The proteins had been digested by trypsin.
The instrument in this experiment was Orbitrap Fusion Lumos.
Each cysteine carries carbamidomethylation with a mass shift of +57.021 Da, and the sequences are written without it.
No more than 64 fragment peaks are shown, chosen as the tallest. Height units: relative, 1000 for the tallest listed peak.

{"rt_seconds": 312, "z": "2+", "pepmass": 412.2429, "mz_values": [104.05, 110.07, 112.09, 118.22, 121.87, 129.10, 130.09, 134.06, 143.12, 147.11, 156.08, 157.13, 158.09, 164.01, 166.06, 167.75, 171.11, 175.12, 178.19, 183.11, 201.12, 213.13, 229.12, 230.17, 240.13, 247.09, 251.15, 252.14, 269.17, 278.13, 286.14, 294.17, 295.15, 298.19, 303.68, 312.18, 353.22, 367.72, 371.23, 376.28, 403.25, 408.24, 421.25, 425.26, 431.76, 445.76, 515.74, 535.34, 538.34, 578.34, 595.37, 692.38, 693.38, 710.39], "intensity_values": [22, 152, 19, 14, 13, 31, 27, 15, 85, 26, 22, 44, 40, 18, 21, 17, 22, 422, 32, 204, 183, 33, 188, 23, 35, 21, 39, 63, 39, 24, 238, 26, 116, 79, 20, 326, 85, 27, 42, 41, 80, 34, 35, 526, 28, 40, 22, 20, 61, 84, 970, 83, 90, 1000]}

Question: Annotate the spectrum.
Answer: 710.39 y6, 595.37 y5, 425.26 y3, 175.12 y1, 312.18 y2, 286.14 b3, 229.12 b2, 201.12 a2, 110.07 imm H, 295.15 y2-NH3, 143.12 internal-GL-CO, 578.34 y5-NH3, 692.38 y6-H2O, 298.19 y5++, 538.34 y4, 158.09 y1-NH3, 251.15 internal-IH, 421.25 internal-GLIH, 408.24 y3-NH3, 294.17 y2-H2O, 171.11 internal-GL, 112.09 imm R-NH3

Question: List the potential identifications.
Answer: LDGLIHR - firm

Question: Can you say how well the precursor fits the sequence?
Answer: Calculated m/z 412.2429 implies an error of +0.1 ppm.